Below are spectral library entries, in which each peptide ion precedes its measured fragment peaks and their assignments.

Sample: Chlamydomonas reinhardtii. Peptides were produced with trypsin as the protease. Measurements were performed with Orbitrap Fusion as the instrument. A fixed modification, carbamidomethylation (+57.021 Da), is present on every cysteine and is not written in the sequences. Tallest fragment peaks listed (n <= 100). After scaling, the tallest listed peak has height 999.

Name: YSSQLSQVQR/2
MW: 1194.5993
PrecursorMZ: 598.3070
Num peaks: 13
86.097 158 imm L/I
136.075 888 imm Y
175.119 181 y_1+
216.097 180 internal SQ
223.106 351 a_2+
233.092 139 b_2-H2O+
402.251 122 y_3+
530.304 147 y_4+
617.335 999 y_5+
730.417 704 y_6+
858.470 178 y_7+
945.502 220 y_8+
1032.539 124 y_9+
Match confidence: 99%

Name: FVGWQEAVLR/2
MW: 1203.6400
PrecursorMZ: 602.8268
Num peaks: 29
84.045 43 imm E-H2O
86.097 73 imm L/I
97.065 212
98.071 49
99.044 55
100.292 42
101.060 69
101.071 144 imm Q
109.065 47
115.075 79
120.081 791 imm F
123.081 70
125.059 44
132.080 49
159.092 61 imm W
169.085 81
175.119 165 y_1+
219.149 848 a_2+
244.107 78 internal GW
247.144 195 b_2+
304.163 58 b_3+
387.270 54 y_3+
458.307 162 y_4+
587.349 215 y_5+
715.406 406 y_6+
717.278 84
852.817 56
901.484 154 y_7+
958.507 999 y_8+
Match confidence: 99%

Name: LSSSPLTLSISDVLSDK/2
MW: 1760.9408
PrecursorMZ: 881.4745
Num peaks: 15
123.080 169
173.127 154 a_2+
188.345 140
201.123 269 b_2+
211.143 189 internal PL
349.171 233 y_3+
425.274 159 internal PLTL
563.331 160
763.379 185 y_7+
876.469 260 y_8+
963.504 999 y_9+
1076.588 672 y_10+
1177.629 778 y_11+
1387.773 832 y_13+
1388.759 272
Match confidence: 99%

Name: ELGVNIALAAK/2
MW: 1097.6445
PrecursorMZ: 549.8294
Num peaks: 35
84.045 110 imm E-H2O
86.097 959 imm L/I
87.056 181 imm N
95.086 99
97.065 460
99.044 142
101.071 981
102.055 158 a_1+
103.087 418
109.065 139
117.066 179
119.082 179
120.081 106
123.080 335
125.060 148
129.102 778 y_1-H2O+
130.061 102
142.097 99
147.113 163 y_1+
158.092 155
169.086 379
175.119 128
197.128 199
215.139 999 a_2+
218.150 115 y_2+
225.123 209 b_2-H2O+
254.150 103
289.185 198 y_3+
353.218 112
397.537 114
412.254 137 internal NIAL
473.307 426 y_5+
586.390 355 y_6+
700.433 703 y_7+
856.520 489 y_9+
Match confidence: 99%